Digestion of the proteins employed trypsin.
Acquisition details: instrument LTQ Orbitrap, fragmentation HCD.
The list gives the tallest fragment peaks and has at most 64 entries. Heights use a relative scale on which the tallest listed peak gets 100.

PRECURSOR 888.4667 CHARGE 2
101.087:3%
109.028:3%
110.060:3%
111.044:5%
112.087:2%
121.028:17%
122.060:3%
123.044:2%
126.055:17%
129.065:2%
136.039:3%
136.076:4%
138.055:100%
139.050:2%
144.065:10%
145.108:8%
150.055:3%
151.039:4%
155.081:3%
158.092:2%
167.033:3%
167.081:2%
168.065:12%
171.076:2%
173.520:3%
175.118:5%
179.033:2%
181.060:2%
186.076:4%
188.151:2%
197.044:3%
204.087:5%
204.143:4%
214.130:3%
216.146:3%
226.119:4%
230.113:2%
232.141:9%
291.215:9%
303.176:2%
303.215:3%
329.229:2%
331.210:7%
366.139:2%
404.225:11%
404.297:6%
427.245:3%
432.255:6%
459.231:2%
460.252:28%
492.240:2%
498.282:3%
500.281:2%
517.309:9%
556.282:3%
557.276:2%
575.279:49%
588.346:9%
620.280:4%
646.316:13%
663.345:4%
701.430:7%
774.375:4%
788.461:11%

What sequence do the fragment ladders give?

The precursor ion (m/z 888.4667, charge 2+) has a neutral mass of 1774.919 Da.

y series, C-terminal end first, starting from the mass of water plus a proton (19.018):
y1 175.118: +156.100 = R
y2 303.176: +128.058 = Q
y3 404.225: +101.049 = T
y4 517.309: +113.084 = L/I
y5 588.346: +71.037 = A
y6 701.430: +113.084 = L/I
y7 788.461: +87.031 = S
From the last y ion to the intact peptide (MH+): 987.47 = a stretch of undetermined residues

b-ion series, N-terminus onward, starting at 1.007 (a proton):
b1 232.141: +231.134 = S with the terminal +144.10
b2 331.210: +99.069 = V
b3 460.252: +129.042 = E
b4 575.279: +115.027 = D
b5 646.316: +71.037 = A
b6 774.375: +128.059 = Q

Between the cleavages of b 774.375 and y 788.461, by the precursor mass: 214.10 = a gap that could be D + V

Partial sequence: (itraq4)-SVEDAQ[gap 214.10]SLALTQR. Any L could be I.

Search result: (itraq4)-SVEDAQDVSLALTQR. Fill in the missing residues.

214.10: DV, 214.095 by calculation
Peptide mass: 1774.918 Da (calculated).

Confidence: confident, 99%
Peak annotations: 112.087 -> Imm-R-NH3, 145.108 -> tag ion, 158.092 -> y1-NH3, 175.118 -> y1, 232.141 -> b1, 303.176 -> y2, 303.215 -> a2, 331.210 -> b2, 404.225 -> y3, 432.255 -> a3, 460.252 -> b3, 500.281 -> y4-NH3, 517.309 -> y4, 575.279 -> b4, 588.346 -> y5, 646.316 -> b5, 701.430 -> y6, 774.375 -> b6, 788.461 -> y7